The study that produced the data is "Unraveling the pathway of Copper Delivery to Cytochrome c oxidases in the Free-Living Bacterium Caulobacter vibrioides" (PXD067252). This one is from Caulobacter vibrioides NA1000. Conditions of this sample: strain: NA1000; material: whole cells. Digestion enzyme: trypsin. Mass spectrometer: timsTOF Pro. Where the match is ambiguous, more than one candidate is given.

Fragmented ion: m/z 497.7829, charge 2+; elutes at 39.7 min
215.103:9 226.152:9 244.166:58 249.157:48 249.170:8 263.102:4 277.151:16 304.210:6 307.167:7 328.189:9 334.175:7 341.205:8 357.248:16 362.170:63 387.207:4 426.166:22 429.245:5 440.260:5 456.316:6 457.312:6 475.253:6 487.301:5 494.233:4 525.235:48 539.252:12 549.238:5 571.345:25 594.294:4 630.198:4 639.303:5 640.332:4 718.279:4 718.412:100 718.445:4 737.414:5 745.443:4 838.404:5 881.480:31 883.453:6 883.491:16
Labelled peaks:
m/z 718.412: y6
m/z 362.170: int FDV
m/z 244.166: y2
m/z 525.235: int YFDV
m/z 249.157: a2
m/z 881.480: y7
m/z 571.345: y5
m/z 426.166: int YFD
m/z 357.248: y3
m/z 277.151: b2
m/z 539.252: b4
m/z 215.103: int DV
m/z 328.189: int DVI
m/z 475.253: int FDVI
m/z 456.316: y4
m/z 263.102: int FD
Ranking: {"LYFDVIPK": 0.99}
Elemental formula: C50H75N9O12
Monoisotopic mass: 993.5535 Da
Precursor mass error: -2.3 ppm
Intensity explained: 77%
Bonds covered: 6 of 7
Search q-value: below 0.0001
From protein: Lysine--tRNA ligase (lysS, B8GXH3)
Residues: 357-364
Residues whose order the peaks leave open: P7-K8